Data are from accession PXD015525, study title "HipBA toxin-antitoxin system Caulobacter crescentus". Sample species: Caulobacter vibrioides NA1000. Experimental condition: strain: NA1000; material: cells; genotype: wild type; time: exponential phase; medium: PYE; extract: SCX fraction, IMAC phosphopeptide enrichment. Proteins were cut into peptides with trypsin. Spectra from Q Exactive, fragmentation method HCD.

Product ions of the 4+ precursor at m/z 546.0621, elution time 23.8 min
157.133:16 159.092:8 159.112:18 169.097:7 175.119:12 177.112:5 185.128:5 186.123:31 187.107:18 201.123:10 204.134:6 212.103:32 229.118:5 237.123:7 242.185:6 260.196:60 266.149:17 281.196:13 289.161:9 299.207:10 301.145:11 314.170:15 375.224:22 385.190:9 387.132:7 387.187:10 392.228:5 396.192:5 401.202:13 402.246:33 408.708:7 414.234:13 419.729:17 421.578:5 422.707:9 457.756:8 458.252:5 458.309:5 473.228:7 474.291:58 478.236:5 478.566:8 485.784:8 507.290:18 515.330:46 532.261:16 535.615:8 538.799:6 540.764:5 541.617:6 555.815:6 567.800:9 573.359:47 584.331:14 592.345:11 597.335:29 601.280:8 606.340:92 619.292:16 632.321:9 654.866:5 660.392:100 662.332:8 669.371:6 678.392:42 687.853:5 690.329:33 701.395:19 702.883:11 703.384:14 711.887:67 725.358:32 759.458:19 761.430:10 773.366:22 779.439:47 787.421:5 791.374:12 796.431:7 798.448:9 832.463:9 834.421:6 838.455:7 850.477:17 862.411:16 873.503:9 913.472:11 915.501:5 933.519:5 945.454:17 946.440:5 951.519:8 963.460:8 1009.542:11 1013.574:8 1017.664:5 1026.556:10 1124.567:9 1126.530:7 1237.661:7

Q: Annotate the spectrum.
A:
ion	m/z
y2	260.196
y3	375.224
y4	474.291
y5	573.359
y6	660.392
y7	759.458
y8	873.503
y9++	485.784
b2	186.123
b3	299.207
b4	414.234
b9++	457.756
b10	1013.574
b10++	507.290
b11++	555.815
b12++	606.340
b13++	654.866
b14++	711.887
y2-H2O	242.185
b2-NH3	169.097
b3-H2O	281.196
b12-H2O++	597.335
b14-H2O++	702.883
b16-NH3++	796.431
b20-NH3++	1009.542
internal VS-CO	159.112
internal VS	187.107
internal SI	201.123
internal PN	212.103
internal LD	229.118
internal VVD	314.170
internal SVVD	401.202
b14-H2O++ 13C	703.384

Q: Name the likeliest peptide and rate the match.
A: GKLDGSSIRVPTPNVSVVDLK
Match confidence: firm

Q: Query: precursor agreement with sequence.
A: The computed m/z is 546.0614; the error is therefore +1.3 ppm.

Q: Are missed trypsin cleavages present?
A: 2, C-terminal to K2 and R9.